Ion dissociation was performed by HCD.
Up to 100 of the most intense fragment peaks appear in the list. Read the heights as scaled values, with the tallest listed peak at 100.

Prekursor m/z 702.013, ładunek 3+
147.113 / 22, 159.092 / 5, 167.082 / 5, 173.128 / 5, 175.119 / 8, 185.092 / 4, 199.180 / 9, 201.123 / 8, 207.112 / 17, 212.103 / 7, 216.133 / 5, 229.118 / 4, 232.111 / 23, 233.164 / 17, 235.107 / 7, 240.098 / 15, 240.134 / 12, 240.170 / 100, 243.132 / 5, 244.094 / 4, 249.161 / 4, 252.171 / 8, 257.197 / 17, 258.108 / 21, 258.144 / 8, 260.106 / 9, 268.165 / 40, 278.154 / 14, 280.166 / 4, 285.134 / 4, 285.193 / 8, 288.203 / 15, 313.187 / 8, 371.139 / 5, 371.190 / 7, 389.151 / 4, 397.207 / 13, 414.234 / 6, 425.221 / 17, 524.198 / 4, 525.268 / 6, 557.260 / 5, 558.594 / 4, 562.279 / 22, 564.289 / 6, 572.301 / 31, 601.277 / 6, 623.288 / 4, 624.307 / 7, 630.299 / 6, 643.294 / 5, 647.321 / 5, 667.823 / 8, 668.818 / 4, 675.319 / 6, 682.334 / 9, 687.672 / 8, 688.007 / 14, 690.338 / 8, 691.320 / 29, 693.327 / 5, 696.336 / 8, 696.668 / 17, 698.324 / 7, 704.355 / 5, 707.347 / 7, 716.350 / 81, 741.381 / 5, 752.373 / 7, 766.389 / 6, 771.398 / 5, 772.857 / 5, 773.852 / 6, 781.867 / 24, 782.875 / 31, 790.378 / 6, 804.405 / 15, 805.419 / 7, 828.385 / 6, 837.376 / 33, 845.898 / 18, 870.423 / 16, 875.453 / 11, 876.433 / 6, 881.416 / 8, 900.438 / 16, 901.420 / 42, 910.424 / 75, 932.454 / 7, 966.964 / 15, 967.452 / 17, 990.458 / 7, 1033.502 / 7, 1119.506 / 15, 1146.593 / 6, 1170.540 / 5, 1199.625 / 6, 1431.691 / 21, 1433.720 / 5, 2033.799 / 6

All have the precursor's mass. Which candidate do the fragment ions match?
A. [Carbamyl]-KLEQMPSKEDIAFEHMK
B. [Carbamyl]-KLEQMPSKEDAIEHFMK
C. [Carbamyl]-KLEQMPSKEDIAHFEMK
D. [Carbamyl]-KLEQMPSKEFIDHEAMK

Answer: B
The matched b and y ions number 17 for A, 20 for B, 17 for C and 14 for D.

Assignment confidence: 0.99
Fragment annotation:
147.113: y1
167.082: int. PS-H2O
185.092: int. PS
216.133: int. SK
232.111: int. QM-CO
240.098: int. EQ-H2O
240.134: int. KE-H2O
243.132: int. LE
257.197: a2
258.108: int. EQ
258.144: int. KE
260.106: int. QM
268.165: b2-NH3
278.154: y2
285.134: int. HF
285.193: b2
313.187: int. PSK
371.139: int. EQM-H2O
371.190: int. LEQ
389.151: int. EQM
397.207: b3-NH3
414.234: b3
425.221: y3
525.268: b4-NH3
562.279: y4
624.307: y10 2+
667.823: y11 2+
691.320: y5
696.336: prec-NH3 3+
696.668: prec-NH3 3+ isotope
707.347: b12 2+
716.350: y12 2+
752.373: b6-H2O
772.857: y13-H2O 2+
781.867: y13 2+
804.405: y6
837.376: y14-NH3 2+
845.898: y14 2+
875.453: y7
901.420: y15-H2O 2+
910.424: y15 2+
966.964: y16 2+
990.458: y8
1119.506: y9
1431.691: y12